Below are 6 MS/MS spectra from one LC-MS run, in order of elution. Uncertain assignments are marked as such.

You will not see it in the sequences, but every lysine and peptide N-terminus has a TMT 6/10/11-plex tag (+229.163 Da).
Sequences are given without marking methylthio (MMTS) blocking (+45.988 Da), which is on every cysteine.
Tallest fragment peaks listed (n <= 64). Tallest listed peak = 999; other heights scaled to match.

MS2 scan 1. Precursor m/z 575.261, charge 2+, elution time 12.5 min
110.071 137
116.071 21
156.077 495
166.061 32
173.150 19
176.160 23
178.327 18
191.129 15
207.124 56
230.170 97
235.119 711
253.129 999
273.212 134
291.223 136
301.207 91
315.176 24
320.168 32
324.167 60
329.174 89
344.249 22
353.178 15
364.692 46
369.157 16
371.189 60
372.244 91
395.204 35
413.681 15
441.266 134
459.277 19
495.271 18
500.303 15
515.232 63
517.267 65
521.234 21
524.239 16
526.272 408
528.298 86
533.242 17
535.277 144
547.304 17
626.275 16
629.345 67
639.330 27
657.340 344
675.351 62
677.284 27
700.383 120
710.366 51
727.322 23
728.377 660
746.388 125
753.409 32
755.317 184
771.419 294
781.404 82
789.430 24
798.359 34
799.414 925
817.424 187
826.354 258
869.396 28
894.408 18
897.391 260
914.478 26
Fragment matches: y1 +H at 156.077, y2 +P at 253.129, y3 +A at 324.167, y4 +A at 395.204, b1 +A at 301.207, b2 +A at 372.244, b3 +S at 459.277, b4 +S[Phospho] at 626.275, b5 +E at 755.317, b6 +A at 826.354, b7 +A at 897.391, y2-H2O at 235.119, b3-H2O at 441.266, b4-H3PO4 at 528.298, b5-H3PO4 at 657.340, b6-H3PO4 at 728.377, b7-H3PO4 at 799.414, a1 at 273.212, a2 at 344.249, a5 at 727.322, a6 at 798.359, a7 at 869.396, p-H3PO4^2+ at 526.272, H immonium at 110.071, cleaved tag at 230.170
Best hit: AASS[Phospho]EAAPH
Assignment confidence: 65%
Next best: AAS[Phospho]SEAAPH (35%)

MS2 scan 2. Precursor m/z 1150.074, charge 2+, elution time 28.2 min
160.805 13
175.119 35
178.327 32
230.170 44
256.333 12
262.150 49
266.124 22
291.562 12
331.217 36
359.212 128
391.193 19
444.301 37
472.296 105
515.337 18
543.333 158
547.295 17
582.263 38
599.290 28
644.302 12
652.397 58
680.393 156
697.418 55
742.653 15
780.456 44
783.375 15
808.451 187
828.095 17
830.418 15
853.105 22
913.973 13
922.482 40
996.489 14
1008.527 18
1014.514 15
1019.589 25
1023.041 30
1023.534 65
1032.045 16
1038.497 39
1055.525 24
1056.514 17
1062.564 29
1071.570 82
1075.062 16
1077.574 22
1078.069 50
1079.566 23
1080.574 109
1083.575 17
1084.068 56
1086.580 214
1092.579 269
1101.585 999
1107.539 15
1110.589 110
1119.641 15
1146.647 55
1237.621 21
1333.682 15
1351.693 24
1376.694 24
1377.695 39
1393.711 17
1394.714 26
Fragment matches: y1 +R at 175.119, y2 +S at 262.150, y3 +E at 391.193, y4 +R at 547.295, b1 +E at 359.212, b2 +I at 472.296, b3 +A at 543.333, b4 +H at 680.393, b5 +Q at 808.451, b8 +PLQ at 1146.647, y10-H3PO4 at 1055.525, y13-H3PO4 at 1393.711, a1 at 331.217, a2 at 444.301, a3 at 515.337, a4 at 652.397, a5 at 780.456, cleaved tag at 230.170, y13-H3PO4 13C at 1394.714
Best hit: EIAHQPLQPTGPS[Phospho]SRESR
Assignment confidence: 40%
Next best: EIAHQPLQPTGPSS[Phospho]RESR (40%); EIAHQPLQPT[Phospho]GPSSRESR (15%)

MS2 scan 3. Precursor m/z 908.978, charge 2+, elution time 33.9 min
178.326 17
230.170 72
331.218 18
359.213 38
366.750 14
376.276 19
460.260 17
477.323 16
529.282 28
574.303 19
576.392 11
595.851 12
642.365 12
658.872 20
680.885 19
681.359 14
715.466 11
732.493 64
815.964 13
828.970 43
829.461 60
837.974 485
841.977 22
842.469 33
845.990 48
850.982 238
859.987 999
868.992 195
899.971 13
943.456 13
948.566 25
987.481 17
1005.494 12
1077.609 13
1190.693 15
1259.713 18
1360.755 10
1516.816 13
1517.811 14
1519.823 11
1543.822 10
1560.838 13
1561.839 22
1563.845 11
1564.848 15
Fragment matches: y1 +K at 376.276, y2 +T at 477.323, y3 +V at 576.392, y4 +R at 732.493, y6 +TD at 948.566, y7 +E at 1077.609, y8 +I at 1190.693, y8^2+ at 595.851, b1 +Q[Deamidated] at 359.213, y4-NH3 at 715.466, y9-H2O at 1259.713, y10-H3PO4 at 1360.755, y10-H3PO4^2+ at 680.885, b3-H3PO4 at 529.282, b4-H3PO4 at 642.365, b7-H3PO4 at 987.481, a1 at 331.218, p-H3PO4^2+ at 859.987, p-H2O^2+ at 899.971, cleaved tag at 230.170
Best hit: Q[Deamidated]T[Phospho]SIETDRVTK
Assignment confidence: 90%
Next best: -

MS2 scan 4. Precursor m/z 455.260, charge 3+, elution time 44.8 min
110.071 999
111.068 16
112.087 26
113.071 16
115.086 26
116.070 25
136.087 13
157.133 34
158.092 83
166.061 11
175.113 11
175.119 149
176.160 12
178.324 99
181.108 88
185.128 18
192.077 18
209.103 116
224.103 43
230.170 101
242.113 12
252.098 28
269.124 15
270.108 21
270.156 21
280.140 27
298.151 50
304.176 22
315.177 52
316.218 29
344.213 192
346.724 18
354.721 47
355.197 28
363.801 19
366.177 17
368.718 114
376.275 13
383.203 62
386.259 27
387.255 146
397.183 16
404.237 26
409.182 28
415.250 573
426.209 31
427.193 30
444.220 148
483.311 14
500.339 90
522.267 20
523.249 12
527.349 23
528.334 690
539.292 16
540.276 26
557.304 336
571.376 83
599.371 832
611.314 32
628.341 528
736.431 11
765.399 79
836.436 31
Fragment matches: y1 +R at 175.119, y4 +Q[Ammonia-loss]SA at 444.220, y5 +L at 557.304, y6 +A at 628.341, y7 +H at 765.399, y7^2+ at 383.203, y8 +A at 836.436, b1 +N at 344.213, b2 +A at 415.250, b3 +L at 528.334, b4 +A at 599.371, b5 +H at 736.431, b5^2+ at 368.718, b6^2+ +A at 404.237, y1-NH3 at 158.092, y3-H2O at 315.177, y4-H2O at 426.209, y4-NH3 at 427.193, y5-H2O at 539.292, y5-NH3 at 540.276, y6-NH3 at 611.314, a1 at 316.218, a2 at 387.255, a3 at 500.339, a4 at 571.376, int AL-CO at 157.133, int AH-CO at 181.108, int AL at 185.128, int AH at 209.103, int Q[Ammonia-loss]SA-H2O at 252.098, int Q[Ammonia-loss]SA at 270.108, int AHA at 280.140, H immonium at 110.071, R-NH3 immonium at 112.087, cleaved tag at 230.170
Best hit: NALAHALQ[Ammonia-loss]SAR
Assignment confidence: 70%
Next best: -

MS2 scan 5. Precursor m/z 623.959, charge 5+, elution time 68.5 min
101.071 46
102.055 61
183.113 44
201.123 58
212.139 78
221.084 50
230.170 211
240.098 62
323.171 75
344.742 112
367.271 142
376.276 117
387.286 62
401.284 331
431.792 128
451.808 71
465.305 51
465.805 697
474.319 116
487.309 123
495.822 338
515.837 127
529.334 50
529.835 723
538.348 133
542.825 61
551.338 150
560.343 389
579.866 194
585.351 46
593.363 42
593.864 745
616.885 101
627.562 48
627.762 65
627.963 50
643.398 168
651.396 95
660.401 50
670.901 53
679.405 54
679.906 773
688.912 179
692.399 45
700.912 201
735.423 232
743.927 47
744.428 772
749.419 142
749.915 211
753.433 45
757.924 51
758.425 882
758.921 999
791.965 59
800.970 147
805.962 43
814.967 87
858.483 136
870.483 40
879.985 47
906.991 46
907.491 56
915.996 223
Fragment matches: y1 +K at 376.276, y2^2+ +K at 367.271, y3^2+ +E at 431.792, y4^2+ +Q at 495.822, y5^2+ +E at 560.343, y6^2+ +L at 616.885, y7^2+ +S[Dehydrated] at 651.396, y8^2+ +G at 679.906, y9^2+ +E at 744.428, y10^2+ +L at 800.970, y11^2+ +D at 858.483, y12^2+ +D at 915.996, b2^2+ +TK at 344.742, b3^2+ +L at 401.284, b4^2+ +E at 465.805, b5^2+ +Q at 529.835, b6^2+ +Q at 593.864, b7^2+ +V at 643.398, b8^2+ +D at 700.912, b9^2+ +D at 758.425, b10^2+ +L at 814.967, y4-NH3^2+ at 487.309, y5-H2O^2+ at 551.338, y8-H2O^2+ at 670.901, y9-H2O^2+ at 735.423, y10-H2O^2+ at 791.965, y12-H2O^2+ at 906.991, y12-NH3^2+ at 907.491, b6-NH3^2+ at 585.351, b8-NH3^2+ at 692.399, b9-H2O^2+ at 749.419, b9-NH3^2+ at 749.915, b10-H2O^2+ at 805.962, b11-H2O^2+ at 870.483, int S[Dehydrated]L at 183.113, Q immonium at 101.071, E immonium at 102.055, cleaved tag at 230.170, b9^2+ 13C at 758.921
Best hit: TKLEQQVDDLEGS[Dehydrated]LEQEKK
Assignment confidence: 45%
Next best: TKLEQQVDDLE[Dehydrated]GSLEQEKK (35%)

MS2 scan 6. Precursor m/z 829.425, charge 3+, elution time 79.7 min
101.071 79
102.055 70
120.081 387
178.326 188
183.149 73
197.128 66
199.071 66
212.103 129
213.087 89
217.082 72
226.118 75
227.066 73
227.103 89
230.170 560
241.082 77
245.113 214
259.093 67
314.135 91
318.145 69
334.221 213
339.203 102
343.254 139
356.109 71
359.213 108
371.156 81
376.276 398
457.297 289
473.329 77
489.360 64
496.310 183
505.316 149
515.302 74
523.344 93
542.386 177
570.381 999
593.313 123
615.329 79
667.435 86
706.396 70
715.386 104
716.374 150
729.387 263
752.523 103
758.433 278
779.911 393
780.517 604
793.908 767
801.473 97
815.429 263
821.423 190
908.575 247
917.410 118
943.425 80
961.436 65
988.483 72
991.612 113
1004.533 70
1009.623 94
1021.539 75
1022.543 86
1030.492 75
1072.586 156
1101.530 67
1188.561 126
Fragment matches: y2 +PE at 245.113, b1 +I at 343.254, b2 +N at 457.297, b3 +L at 570.381, b4 +P at 667.435, b5 +I at 780.517, b6 +Q at 908.575, b7 +T at 1009.623, y2-H2O at 227.103, y3-H3PO4 at 314.135, y8-H3PO4 at 961.436, b7-H2O at 991.612, b17-H3PO4^2+ at 1072.586, a3 at 542.386, a5 at 752.523, int PIQ at 339.203, Q immonium at 101.071, E immonium at 102.055, F immonium at 120.081, cleaved tag at 230.170
Best hit: INLPIQTFSALNFRETS[Phospho]PE
Assignment confidence: 90%
Next best: INLPIQTFSALNFRET[Phospho]SPE (10%)

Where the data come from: Organism of origin: Mus musculus. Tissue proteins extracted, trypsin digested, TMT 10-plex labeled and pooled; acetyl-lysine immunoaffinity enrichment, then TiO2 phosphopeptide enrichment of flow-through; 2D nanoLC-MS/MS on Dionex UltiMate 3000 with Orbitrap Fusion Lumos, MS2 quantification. The sample: strain: C57BL/6J; material: quadriceps muscle; extract: TiO2 phosphopeptide enrichment (acetyl-lysine flow-through); sex: male; mixed groups: young, aged, aged + Corylin, pooled reference. Proteins were subjected to digestion with trypsin. MS used: Orbitrap Fusion Lumos.